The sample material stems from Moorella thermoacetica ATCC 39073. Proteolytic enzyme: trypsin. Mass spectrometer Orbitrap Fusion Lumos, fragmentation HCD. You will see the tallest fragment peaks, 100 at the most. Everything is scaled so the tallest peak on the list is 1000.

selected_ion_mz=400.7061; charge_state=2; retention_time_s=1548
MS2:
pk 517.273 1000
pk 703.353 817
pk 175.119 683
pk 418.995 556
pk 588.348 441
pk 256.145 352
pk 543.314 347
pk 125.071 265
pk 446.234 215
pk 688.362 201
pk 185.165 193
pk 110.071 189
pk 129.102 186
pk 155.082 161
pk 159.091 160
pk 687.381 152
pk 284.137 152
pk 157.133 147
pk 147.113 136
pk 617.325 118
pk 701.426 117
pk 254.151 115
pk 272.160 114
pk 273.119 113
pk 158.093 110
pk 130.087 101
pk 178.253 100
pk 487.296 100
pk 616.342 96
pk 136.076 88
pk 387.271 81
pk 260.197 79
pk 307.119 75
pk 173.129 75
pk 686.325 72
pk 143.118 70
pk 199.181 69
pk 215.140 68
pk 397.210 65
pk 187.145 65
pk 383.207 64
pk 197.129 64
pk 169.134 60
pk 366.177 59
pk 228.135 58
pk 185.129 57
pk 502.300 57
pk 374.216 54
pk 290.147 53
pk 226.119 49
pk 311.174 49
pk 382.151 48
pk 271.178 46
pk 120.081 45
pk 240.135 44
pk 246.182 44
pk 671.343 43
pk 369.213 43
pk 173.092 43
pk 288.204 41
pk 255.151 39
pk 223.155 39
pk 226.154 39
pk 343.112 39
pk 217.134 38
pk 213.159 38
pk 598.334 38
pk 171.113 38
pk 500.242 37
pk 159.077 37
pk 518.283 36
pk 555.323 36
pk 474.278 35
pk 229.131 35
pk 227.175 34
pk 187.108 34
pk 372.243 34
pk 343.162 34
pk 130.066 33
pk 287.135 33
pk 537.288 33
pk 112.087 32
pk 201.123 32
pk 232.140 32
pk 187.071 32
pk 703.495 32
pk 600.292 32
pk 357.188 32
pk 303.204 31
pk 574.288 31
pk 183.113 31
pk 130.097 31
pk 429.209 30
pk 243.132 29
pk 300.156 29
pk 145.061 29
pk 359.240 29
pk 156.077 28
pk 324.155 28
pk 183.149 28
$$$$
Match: PWAGVDR
Reliability: near certain, 98%
Calculated monoisotopic mass: 799.3977 Da; Error: -0.0 ppm; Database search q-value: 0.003; Precursor neutral mass: 799.398 Da
Peak identities:
y1: 175.119
y2: 290.147
y4: 446.234
y5: 517.273
y6: 703.353
b2: 284.137
y1-NH3: 158.093
y2-NH3: 273.119
y4-NH3: 429.209
y5-NH3: 500.242
y6-NH3: 686.325
a2: 256.145
internal AGV: 228.135
internal AGVD: 343.162
Imm-R-NH3: 112.087
Imm-W: 159.091